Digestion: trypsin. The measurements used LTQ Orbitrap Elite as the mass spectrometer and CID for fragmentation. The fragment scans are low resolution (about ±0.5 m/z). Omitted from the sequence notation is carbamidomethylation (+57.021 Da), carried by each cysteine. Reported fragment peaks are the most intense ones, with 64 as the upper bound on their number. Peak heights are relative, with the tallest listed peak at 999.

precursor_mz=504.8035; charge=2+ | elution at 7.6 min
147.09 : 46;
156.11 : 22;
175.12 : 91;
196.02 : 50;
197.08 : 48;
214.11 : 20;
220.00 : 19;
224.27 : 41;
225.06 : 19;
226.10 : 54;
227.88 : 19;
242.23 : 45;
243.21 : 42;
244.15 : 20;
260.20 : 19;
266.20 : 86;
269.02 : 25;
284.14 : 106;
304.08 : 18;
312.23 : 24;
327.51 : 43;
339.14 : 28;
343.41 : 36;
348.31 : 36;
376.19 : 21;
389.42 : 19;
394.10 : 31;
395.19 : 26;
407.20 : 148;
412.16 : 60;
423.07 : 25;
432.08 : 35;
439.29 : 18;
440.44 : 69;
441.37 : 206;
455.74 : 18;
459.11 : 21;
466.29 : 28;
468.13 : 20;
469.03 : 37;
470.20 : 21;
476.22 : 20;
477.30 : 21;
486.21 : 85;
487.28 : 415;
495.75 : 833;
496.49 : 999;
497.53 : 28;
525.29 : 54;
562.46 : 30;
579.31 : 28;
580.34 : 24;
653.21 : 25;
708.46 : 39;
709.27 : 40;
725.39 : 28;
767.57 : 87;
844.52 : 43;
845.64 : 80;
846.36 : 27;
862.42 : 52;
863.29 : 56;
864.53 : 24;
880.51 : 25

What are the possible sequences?
1. QLNKLQHK, probability 0.99

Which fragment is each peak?
y1 (147.09) | a2 (214.11) | b2 (242.23) | y2-18 (266.20) | y2 (284.14) | b3-17 (339.14) | y3 (412.16) | b4-18 (466.29) | p-18^2 (495.75) | y4 (525.29) | b5-18 (579.31) | b6-17 (708.46) | b6 (725.39) | y6 (767.57) | b7-18 (844.52) | b7 (862.42) | y7 (880.51)

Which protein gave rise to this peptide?
Ribosome-associated factor Y (yfiA, P0AD51), residues 84 to 91.

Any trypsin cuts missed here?
The chain stayed uncut after K4, which makes 1.

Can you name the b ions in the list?
b2, b6 and b7.